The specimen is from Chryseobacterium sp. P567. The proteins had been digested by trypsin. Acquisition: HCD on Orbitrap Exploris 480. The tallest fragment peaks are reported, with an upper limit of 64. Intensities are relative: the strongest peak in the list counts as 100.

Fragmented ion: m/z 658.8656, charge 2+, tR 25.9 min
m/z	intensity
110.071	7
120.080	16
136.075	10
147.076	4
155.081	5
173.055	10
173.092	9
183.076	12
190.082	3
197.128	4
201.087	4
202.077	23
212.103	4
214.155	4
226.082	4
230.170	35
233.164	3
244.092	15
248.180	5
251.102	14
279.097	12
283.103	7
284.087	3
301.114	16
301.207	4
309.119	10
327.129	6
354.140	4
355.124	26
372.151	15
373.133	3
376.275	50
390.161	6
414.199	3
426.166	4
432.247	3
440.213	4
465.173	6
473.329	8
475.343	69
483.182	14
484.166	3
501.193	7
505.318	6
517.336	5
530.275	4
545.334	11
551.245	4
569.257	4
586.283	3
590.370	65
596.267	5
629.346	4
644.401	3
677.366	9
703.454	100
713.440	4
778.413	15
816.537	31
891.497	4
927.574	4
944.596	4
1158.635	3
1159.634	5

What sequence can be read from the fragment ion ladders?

Precursor m/z 658.8656, charge 2+, neutral mass 1315.717 Da.

Beginning at water plus a proton (19.018), read the y ions from the C-terminus:
y1 376.275: +357.257 = K(+229.16)
y2 475.343: +99.068 = V
y3 590.370: +115.027 = D
y4 703.454: +113.084 = L/I
y5 816.537: +113.083 = L/I
y6 944.596: +128.059 = Q
The gap from the last y ion to the whole peptide (MH+) is 372.13, which corresponds to a gap, left open

b series, reading in from the N-terminus, initial value a proton (1.007):
b2 201.087: +200.080 = maybe A + E; order not shown
b4 373.133: +172.046 = maybe D + G; order not shown
b5 501.193: +128.060 = Q

Sequence with mass gaps: [gap 200.080][gap 172.046]QLLDVK[TMT6plex]. Leu and Ile weigh the same, so both are written L.

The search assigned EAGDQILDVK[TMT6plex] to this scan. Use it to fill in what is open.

Gap 200.080 -> EA (200.080)
Gap 172.046 -> GD (172.048)
Peptide mass: 1315.719 Da (calculated).

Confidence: very high, 99%
Explained peaks:
- 376.28: y1 +K[TMT6plex]
- 475.34: y2 +V
- 590.37: y3 +D
- 703.45: y4 +L
- 816.54: y5 +I
- 944.60: y6 +Q
- 201.09: b2 +EA
- 373.13: b4 +GD
- 501.19: b5 +Q
- 927.57: y6-17
- 183.08: b2-18
- 355.12: b4-18
- 483.18: b5-18
- 484.17: b5-17
- 596.27: b6-18
- 173.09: a2
- 173.06: internal GD
- 244.09: internal DQ
- 301.11: internal GDQ
- 372.15: internal AGDQ
- 414.20: internal GDQI
- 230.17: whole tag